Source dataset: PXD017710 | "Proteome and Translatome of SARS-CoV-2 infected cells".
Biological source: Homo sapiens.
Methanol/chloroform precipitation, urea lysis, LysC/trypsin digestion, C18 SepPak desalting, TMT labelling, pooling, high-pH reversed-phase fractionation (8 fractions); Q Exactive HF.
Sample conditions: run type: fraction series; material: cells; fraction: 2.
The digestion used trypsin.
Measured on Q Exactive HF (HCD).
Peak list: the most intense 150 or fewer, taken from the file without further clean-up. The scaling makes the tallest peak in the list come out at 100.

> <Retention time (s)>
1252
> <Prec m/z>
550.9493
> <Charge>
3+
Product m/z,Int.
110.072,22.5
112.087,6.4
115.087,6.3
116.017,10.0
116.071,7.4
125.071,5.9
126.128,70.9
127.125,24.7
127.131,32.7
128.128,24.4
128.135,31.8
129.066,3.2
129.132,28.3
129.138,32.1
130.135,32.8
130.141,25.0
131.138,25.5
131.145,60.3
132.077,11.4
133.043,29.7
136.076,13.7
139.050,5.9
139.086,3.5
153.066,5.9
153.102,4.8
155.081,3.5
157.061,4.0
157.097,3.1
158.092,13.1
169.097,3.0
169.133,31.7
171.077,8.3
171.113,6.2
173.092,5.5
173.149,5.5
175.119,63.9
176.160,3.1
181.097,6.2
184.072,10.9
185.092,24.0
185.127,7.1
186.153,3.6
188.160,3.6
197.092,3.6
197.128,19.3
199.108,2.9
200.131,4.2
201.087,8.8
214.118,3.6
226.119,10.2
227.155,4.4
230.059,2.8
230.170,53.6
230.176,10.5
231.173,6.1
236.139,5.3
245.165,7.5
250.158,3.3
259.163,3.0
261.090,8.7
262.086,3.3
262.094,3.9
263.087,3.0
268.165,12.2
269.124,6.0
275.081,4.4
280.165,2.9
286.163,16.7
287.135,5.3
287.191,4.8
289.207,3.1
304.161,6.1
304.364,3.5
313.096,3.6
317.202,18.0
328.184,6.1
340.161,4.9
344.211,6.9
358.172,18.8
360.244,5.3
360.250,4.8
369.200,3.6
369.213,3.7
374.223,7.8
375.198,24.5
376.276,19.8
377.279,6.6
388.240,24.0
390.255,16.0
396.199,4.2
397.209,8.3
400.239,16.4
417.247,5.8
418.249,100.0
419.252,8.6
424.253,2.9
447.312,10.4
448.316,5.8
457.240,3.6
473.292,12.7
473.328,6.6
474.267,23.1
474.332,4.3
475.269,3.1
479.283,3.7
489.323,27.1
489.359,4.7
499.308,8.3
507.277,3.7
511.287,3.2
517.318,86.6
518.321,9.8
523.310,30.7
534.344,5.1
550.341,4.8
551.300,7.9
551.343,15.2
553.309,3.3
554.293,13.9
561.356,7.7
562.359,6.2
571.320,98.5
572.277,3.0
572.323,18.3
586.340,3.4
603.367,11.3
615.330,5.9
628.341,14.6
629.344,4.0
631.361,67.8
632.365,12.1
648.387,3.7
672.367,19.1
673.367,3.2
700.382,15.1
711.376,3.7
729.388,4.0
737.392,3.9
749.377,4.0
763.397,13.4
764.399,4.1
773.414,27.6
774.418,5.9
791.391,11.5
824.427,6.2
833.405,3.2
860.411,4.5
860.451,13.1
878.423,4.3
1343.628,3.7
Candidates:
1. [TMT6plex]-STVNC[Carbamidomethyl]STTPVAER	0.99
PTMs: a TMT 6/10/11-plex tag on the N-terminus and carbamidomethylation on C5 | Molecular formula: C64[13C]4H116N19[15N]O25S | Calculated monoisotopic mass: 1649.8246 Da | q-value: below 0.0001 | From protein: Nuclear pore complex protein Nup88 (NUP88, Q99567) | Location: 151-163 | Order not fixed by the main ion series: none
Marked peaks:
immonium R-NH3 112.087
reporter 126.128
reporter 127.125
reporter 127.131
reporter 128.128
reporter 128.135
reporter 129.132
reporter 129.138
reporter 130.135
reporter 130.141
reporter 131.138
reporter 131.145
immonium C(cam) 133.043
y1-NH3 158.092
int(PV-CO) 169.133
int(VA) 171.113
int(AE-CO) 173.092
y1 175.119
int(TP-H2O) 181.097
int(PV) 197.128
int(TP) 199.108
int(AE) 201.087
int(VN) 214.118
tag ion 230.170
tag ion M+1 231.173
int(PVA) 268.165
int(NC[Carbamidomethyl]) 275.081
y5++ 286.163
y2-NH3 287.135
a1 289.207
y2 304.161
b1 317.202
y3-NH3 358.172
int(TPVA) 369.213
y3 375.198
a2 390.255
int(PVAE) 397.209
b2-H2O 400.239
b2 418.249
b2 M+1 419.252
y4-NH3 457.240
y4 474.267
y4 M+1 475.269
a3 489.323
b3-H2O 499.308
b3 517.318
b3 M+1 518.321
y5-H2O 553.309
y5-NH3 554.293
y5 571.320
y5 M+1 572.323
a4 603.367
b4 631.361
b4 M+1 632.365
y6 672.367
y6 M+1 673.367
a5 763.397
a5 M+1 764.399
y7 773.414
y7 M+1 774.418
b5 791.391
b6-H2O 860.411
y8 860.451
b6 878.423